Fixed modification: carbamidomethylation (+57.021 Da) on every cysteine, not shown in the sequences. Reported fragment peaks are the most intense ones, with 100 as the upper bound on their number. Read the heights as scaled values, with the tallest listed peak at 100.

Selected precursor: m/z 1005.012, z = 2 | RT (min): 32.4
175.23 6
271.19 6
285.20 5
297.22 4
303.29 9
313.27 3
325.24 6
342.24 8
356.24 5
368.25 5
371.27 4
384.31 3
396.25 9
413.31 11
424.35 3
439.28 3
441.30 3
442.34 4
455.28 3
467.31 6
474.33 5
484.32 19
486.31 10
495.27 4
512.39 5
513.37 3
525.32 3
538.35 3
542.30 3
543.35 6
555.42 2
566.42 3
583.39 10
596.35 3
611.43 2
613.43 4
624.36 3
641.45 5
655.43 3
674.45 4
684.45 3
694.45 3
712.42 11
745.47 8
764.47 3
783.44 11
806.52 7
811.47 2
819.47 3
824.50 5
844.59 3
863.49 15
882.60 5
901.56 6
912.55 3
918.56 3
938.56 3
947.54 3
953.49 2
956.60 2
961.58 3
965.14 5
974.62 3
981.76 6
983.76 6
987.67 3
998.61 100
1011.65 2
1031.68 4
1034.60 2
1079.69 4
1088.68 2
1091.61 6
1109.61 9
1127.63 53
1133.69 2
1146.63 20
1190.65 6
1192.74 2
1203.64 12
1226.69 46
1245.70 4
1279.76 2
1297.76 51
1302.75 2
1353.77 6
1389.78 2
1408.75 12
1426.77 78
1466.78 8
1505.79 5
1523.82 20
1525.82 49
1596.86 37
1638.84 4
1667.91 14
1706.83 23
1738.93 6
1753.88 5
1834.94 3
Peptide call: AAQAAAVEAVEPGVAAEAIDR
ID confidence: 90%
Modified residues: none
Chemical formula: C85H141N25O31
Explained intensity: 66%
Cleavages seen: 15 of 20
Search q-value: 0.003
Precursor neutral mass: 2008.009 Da
Residues whose order the peaks leave open: A1-Q3, A16-E17, A18-D20
Annotation: y1 at 175.23; b3 at 271.19; b4-NH3 at 325.24; b4 at 342.24; b5-NH3 at 396.25; b5 at 413.31; b6-NH3 at 467.31; y4 at 474.33; b6 at 484.32; a7 at 555.42; b7-NH3 at 566.42; b7 at 583.39; y6 at 674.45; a8 at 684.45; b8-H2O at 694.45; b8 at 712.42; y7 at 745.47; b9 at 783.44; y8 at 844.59; b10 at 882.60; y9 at 901.56; y10 at 998.61; b11 at 1011.65; b12-NH3 at 1091.61; y11-H2O at 1109.61; y11 at 1127.63; y12 at 1226.69; y13-H2O at 1279.76; y13 at 1297.76; b16-NH3 at 1389.78; y14-H2O at 1408.75; y14 at 1426.77; y15 at 1525.82; y16 at 1596.86; y17 at 1667.91; y18 at 1738.93; b20 at 1834.94

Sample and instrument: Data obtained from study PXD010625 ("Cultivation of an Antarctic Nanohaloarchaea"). Sample details: run type: fraction series; organism: Candidatus Nanohaloarchaeum antarcticus with Halorubrum lacusprofundi (enrichment co-culture); material: cells (whole cell protein extract); extract: SDS-PAGE gel slice, in-gel trypsin digest; fraction: gel slice below 52 kDa. Digestion: trypsin. Instrument of acquisition: Orbitrap Fusion Lumos. Fragment tolerance: 0.5 m/z.